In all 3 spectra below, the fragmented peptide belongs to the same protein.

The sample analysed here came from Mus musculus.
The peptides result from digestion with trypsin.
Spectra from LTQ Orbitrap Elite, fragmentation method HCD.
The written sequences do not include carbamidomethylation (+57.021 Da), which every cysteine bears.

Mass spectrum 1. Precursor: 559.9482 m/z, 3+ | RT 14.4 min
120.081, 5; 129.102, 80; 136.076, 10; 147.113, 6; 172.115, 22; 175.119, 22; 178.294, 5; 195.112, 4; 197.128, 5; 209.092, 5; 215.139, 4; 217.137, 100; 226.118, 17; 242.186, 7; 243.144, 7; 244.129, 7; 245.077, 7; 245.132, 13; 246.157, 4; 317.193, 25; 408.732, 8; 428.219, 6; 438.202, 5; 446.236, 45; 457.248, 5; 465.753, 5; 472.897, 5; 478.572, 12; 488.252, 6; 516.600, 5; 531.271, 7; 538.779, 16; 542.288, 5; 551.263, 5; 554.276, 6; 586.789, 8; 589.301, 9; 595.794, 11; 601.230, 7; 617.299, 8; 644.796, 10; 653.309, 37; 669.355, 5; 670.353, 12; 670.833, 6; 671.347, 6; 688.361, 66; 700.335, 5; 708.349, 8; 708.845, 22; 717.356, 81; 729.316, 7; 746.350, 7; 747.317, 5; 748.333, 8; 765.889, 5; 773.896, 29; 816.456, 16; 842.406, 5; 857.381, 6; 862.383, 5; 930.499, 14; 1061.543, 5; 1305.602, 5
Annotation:
175.119,y1 +R
246.157,y2 +A
317.193,y3 +A
446.236,y4 +E
688.361,y6 +EI
816.456,y7 +K
408.732,y7²⁺
930.499,y8 +N
465.753,y8²⁺
1061.543,y9 +M
531.271,y9²⁺
595.794,y10²⁺ +E
1305.602,y11 +D
653.309,y11²⁺
717.356,y12²⁺ +K
478.572,y12³⁺
773.896,y13²⁺ +L
245.132,b2 +ML
488.252,b4 +KD
617.299,b5 +E
748.333,b6 +M
862.383,b7 +N
542.288,y5-NH3
670.353,y6-H2O
586.789,y10-H2O²⁺
644.796,y11-NH3²⁺
708.349,y12-H2O²⁺
708.845,y12-NH3²⁺
551.263,b9-H2O²⁺
217.137,a2
589.301,a5
554.276,precursor-NH3³⁺
242.186,int LK
243.144,int NK
244.129,int KD
245.077,int DE
Interpretation: MLKDEMNKEIEAAR
Probability correct: 0.99

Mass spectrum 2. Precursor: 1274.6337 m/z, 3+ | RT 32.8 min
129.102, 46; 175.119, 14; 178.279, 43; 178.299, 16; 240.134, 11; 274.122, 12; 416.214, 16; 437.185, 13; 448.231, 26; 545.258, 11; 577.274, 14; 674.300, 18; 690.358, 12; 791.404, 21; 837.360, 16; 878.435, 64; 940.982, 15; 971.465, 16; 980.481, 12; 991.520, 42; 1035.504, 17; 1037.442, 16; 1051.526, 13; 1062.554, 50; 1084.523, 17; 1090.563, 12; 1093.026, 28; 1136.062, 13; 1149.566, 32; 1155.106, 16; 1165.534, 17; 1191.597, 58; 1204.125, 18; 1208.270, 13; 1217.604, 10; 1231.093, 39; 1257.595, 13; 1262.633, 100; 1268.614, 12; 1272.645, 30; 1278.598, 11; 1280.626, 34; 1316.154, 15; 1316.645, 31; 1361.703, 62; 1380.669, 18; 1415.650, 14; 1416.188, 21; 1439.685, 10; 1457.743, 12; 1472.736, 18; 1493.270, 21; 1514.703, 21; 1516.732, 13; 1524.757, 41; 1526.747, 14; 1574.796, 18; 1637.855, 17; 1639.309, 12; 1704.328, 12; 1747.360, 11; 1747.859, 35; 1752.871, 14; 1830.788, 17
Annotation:
175.119,y1 +R
448.231,y3 +SW
577.274,y4 +E
690.358,y5 +L
791.404,y6 +T
878.435,y7 +S
991.520,y8 +L
1062.554,y9 +A
1191.597,y10 +E
1262.633,y11 +A
1361.703,y12 +V
1524.757,y13 +Y
1637.855,y14 +L
1752.871,y15 +D
940.982,y16²⁺ +K
1090.563,y19²⁺ +LAD
1204.125,y21²⁺ +VQ
1272.645,y22²⁺ +H
1457.743,y25²⁺ +EQL
1493.270,y26²⁺ +A
1574.796,y27²⁺ +Y
1639.309,y28²⁺ +E
1747.360,y30²⁺ +SE
416.214,b4
545.258,b5 +E
674.300,b6 +E
837.360,b7 +Y
1037.442,b9 +AE
1278.598,b11 +QL
1415.650,b12 +H
1514.703,b13 +V
971.465,b17²⁺
1035.504,b18²⁺ +K
1093.026,b19²⁺ +D
1149.566,b20²⁺ +L
1231.093,b21²⁺ +Y
1280.626,b22²⁺ +V
1316.154,b23²⁺ +A
1380.669,b24²⁺ +E
1416.188,b25²⁺ +A
1472.736,b26²⁺ +L
1084.523,b19-NH3²⁺
1268.614,precursor-H2O³⁺
1316.645,b23²⁺ M+1
1747.859,y30²⁺ M+1
Interpretation: AEKSEEYAEQLHVQLADKDLYVAEALSTLESWR
Probability correct: 0.99

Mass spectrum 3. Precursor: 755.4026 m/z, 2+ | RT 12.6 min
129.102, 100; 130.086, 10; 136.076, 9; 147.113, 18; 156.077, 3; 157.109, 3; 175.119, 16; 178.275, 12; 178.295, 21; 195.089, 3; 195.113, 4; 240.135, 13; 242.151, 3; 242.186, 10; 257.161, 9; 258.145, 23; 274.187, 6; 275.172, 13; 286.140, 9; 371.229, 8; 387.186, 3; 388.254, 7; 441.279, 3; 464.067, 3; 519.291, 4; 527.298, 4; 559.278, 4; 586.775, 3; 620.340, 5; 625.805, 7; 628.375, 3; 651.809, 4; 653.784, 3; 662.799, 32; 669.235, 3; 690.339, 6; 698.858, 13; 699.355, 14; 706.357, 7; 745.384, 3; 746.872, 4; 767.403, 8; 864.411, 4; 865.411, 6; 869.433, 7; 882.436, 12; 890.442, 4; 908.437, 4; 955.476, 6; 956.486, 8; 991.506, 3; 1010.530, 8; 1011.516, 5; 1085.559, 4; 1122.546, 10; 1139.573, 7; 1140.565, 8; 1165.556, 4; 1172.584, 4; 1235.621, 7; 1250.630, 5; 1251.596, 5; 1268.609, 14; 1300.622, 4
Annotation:
147.113,y1 +K
275.172,y2 +Q
388.254,y3 +L
519.291,y4 +M
620.340,y5 +T
767.403,y6 +F
882.436,y7 +D
1010.530,y8 +K
1139.573,y9 +E
1268.609,y10 +E
698.858,y11²⁺ +K
242.186,b2 +IK
371.229,b3 +E
628.375,b5 +EK
991.506,b8 +DFT
1122.546,b9 +M
1235.621,b10 +L
129.102,y1-H2O
130.086,y1-NH3
257.161,y2-H2O
258.145,y2-NH3
864.411,y7-H2O
865.411,y7-NH3
1251.596,y10-NH3
625.805,y10-H2O²⁺
690.339,y11-NH3²⁺
387.186,int KEE
699.355,y11²⁺ M+1
Interpretation: IKEEKDFTMLQK
Probability correct: 0.99

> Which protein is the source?
Outer dense fiber protein 2 (Odf2, A3KGV1).

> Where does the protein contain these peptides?
IKEEKDFTMLQK (186-197), AEKSEEYAEQLHVQLADKDLYVAEALSTLESWR (413-445), MLKDEMNKEIEAAR (573-586).

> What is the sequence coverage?
Of 830 residues, they cover 59 (7%).